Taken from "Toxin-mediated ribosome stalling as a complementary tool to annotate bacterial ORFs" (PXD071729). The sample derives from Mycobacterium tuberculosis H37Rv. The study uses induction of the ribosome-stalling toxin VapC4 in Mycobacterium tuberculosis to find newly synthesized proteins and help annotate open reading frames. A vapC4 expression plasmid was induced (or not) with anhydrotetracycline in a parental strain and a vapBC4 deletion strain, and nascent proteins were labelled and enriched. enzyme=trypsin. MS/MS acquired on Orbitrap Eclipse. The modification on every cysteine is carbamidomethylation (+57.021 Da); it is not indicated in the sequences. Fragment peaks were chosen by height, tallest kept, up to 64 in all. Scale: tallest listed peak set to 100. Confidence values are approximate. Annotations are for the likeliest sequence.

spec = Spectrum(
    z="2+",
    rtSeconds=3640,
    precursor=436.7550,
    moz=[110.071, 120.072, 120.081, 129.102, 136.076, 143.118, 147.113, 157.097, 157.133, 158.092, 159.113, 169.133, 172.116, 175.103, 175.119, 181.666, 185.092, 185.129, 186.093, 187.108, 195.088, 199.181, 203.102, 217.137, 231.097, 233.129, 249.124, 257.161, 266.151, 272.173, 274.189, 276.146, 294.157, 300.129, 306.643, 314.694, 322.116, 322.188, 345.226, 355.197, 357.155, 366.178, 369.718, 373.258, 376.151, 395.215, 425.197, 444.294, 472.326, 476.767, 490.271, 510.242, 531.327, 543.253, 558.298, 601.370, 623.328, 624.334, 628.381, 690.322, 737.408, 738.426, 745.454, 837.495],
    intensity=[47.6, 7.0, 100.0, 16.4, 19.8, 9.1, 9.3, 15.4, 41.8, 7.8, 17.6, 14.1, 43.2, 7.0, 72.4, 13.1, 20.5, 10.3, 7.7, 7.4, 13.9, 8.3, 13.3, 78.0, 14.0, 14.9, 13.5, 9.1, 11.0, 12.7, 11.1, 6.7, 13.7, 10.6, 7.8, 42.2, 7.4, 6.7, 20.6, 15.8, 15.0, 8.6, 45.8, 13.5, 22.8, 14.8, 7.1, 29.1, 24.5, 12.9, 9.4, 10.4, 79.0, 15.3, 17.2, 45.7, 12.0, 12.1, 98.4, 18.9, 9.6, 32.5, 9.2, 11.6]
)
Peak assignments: y1-NH3 158.09, y1 175.12, a2 217.14, y2-NH3 257.16, y2 274.19, y6++ 314.69, y3 345.23, internal-PSVA 355.20, y4 444.29, y5 531.33, y6 628.38
Peptide candidates:
1. MLPSVAVR | 99%
Modified residues: none | Share of listed intensity explained: 33% | Bond coverage: 6 of 7 | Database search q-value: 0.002 | From protein: Epimerase family protein Rv2216 (Rv2216, P9WGP7) | Location: 248-255 | Order not shown by the fragments: M1-L2